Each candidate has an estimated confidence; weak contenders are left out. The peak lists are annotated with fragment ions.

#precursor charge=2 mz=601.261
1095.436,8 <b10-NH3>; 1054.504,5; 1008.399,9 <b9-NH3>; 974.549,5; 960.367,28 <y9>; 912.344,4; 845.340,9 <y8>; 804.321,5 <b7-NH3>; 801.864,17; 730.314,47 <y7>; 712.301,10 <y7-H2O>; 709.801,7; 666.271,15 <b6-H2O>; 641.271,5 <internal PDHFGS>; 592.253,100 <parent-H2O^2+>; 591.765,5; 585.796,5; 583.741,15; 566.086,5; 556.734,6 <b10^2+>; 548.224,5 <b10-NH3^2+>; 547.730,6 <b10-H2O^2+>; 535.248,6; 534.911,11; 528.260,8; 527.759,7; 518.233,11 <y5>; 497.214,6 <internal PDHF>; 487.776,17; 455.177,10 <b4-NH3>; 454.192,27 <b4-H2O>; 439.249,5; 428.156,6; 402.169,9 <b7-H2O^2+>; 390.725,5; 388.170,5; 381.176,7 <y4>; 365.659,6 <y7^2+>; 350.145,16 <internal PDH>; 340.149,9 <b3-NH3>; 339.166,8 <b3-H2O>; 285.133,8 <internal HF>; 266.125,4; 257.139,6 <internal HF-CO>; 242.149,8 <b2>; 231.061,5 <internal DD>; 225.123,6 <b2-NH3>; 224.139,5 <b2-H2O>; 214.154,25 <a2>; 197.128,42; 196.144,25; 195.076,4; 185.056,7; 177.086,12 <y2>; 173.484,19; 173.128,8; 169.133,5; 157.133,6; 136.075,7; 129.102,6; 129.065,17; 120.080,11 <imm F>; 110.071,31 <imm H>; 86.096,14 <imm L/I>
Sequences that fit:
1) QIDDPDHFGSA, near certain
PTMs: none
Molecular formula: C51H72N14O20
Share of listed intensity explained: 63%
Bonds covered: 7 of 10
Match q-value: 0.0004
Source protein: Stonin-2 (STON2, Q8WXE9)
Location: 389-399

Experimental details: Sample: Homo sapiens. The sample: run type: fraction series; strain: SK-N-MC expressing HLA-A*02:01; material: cells; health: Ewing sarcoma; treatment: interferon gamma; dose: 100 IU/mL; time: 24 h; extract: HLA class I peptides (bb7.2 immunoprecipitation); fraction: 3. Protease treatment was omitted before the peptides were measured. Setup: Orbitrap Fusion, HCD.